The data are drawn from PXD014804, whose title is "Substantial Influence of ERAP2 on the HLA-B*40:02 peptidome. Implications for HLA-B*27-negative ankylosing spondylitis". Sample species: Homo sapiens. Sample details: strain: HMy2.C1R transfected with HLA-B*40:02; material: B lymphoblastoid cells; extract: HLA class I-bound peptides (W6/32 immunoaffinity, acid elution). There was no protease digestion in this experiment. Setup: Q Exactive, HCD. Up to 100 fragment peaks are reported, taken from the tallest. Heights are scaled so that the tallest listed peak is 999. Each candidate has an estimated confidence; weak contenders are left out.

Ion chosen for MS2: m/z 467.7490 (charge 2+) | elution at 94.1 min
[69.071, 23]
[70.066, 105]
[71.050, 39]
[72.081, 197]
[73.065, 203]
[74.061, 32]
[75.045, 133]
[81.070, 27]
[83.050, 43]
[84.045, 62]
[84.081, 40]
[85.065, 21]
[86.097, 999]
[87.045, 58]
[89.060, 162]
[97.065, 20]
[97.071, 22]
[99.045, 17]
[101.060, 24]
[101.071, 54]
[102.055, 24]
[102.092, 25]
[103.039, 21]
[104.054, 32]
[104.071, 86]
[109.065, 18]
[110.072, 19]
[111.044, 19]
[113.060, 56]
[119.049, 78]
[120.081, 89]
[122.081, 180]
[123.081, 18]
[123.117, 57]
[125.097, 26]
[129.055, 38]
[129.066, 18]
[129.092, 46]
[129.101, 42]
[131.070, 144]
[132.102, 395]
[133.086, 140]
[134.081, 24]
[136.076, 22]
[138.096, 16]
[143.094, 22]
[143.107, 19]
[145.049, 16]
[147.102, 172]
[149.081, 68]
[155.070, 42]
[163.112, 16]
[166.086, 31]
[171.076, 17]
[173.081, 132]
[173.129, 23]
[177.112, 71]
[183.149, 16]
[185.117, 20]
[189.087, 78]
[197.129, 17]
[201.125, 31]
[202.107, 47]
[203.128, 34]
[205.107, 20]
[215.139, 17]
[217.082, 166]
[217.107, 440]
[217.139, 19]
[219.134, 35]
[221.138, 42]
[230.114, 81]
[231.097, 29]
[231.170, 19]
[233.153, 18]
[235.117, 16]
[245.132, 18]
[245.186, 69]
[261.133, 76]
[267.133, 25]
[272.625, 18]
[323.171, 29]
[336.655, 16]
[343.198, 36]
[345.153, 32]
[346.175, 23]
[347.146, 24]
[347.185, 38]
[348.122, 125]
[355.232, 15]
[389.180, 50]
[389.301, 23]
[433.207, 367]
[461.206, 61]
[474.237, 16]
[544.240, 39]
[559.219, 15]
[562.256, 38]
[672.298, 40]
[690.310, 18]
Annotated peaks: 132.102 y1, 245.186 y2, 217.082 b2, 348.122 b3, 461.206 b4, 562.256 b5, 690.310 b6, 355.232 y3-H2O, 544.240 b5-H2O, 672.298 b6-H2O, 189.087 a2, 343.198 int ITQ, 474.237 int MITQ, 74.061 imm(T), 84.045 imm(E-H2O), 86.097 imm(L/I), 101.071 imm(Q), 102.055 imm(E), 104.054 imm(M)
Best candidate: SEMITQLL (98%)
Mods: none
Molecular formula: C40H71N9O14S
Matched intensity: 33%
Cleavages seen: 6 of 7
Source protein: Amidophosphoribosyltransferase (PPAT, Q06203)
Position in protein: 148-155
Taxon: Homo sapiens
Precursor neutral mass: 933.483 Da
Stretches of unproven order: S1-E2